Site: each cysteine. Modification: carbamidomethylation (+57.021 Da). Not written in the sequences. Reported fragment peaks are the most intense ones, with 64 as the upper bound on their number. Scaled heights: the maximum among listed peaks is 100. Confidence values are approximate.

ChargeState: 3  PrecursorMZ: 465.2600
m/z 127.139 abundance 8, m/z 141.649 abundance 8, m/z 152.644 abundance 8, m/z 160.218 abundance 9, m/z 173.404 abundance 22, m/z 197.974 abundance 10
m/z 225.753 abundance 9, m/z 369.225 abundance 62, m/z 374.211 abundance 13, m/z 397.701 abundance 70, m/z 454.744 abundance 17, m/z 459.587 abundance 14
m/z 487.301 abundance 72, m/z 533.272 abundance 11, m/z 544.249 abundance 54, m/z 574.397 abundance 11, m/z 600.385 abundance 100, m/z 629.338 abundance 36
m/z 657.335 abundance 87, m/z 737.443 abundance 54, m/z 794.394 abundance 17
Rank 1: RGENSIHLIQAR - good
Theoretical neutral mass: 1392.7586 Da; Intensity explained: 82%; Bond coverage: 4 of 11; Measured neutral mass: 1392.758 Da; Residues the ladder does not order: R1-S5, I9-R12
Peak annotations: y6++ at 369.225, b7++ at 397.701, parent-NH3+++ at 459.587, y4 at 487.301, b5 at 544.249, y5 at 600.385, a6 at 629.338, b6 at 657.335, y6 at 737.443, b7 at 794.394

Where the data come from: The sample under study is from Ferrimicrobium acidiphilum DSM 19497. Sample details: strain: DSM 19497; material: cells. The protease used was trypsin. Spectra were recorded on Orbitrap Fusion using HCD fragmentation.